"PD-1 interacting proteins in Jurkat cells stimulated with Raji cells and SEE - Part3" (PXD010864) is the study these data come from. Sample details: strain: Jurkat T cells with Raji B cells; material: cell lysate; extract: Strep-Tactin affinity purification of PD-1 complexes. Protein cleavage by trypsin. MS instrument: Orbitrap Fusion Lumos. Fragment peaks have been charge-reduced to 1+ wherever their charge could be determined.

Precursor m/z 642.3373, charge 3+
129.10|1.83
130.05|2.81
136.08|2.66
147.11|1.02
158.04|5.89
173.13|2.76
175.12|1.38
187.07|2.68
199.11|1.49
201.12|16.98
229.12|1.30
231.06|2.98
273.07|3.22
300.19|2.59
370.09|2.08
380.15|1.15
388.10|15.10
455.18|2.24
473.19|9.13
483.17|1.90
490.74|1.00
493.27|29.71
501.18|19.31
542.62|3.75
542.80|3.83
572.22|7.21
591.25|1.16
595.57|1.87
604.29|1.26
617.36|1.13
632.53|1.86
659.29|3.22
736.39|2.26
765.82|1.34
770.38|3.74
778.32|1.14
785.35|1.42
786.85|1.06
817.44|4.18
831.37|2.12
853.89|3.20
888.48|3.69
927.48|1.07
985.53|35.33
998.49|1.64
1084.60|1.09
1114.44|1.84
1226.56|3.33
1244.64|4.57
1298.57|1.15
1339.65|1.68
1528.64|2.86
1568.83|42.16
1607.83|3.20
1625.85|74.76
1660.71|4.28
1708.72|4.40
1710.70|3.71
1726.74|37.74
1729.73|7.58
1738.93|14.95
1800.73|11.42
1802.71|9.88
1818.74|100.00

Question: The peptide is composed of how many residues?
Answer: 17 residues in total.

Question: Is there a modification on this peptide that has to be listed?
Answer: The answer is no.

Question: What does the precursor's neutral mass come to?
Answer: The m/z less the proton mass (1.00728), all multiplied by 3, is 1923.990 Da.

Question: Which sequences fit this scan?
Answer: ADIGPNLDQLKDDEILR
Confidence in the match: 99%

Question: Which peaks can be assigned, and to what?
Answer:
mz,ion
1625.85,y14
1568.83,y13
1738.93,y15
473.19,internal-DDEI
1244.64,y10
542.62,y14³⁺
888.48,y7
1607.83,y14-H2O
187.07,b2
736.39,y12²⁺
175.12,y1
927.48,y16²⁺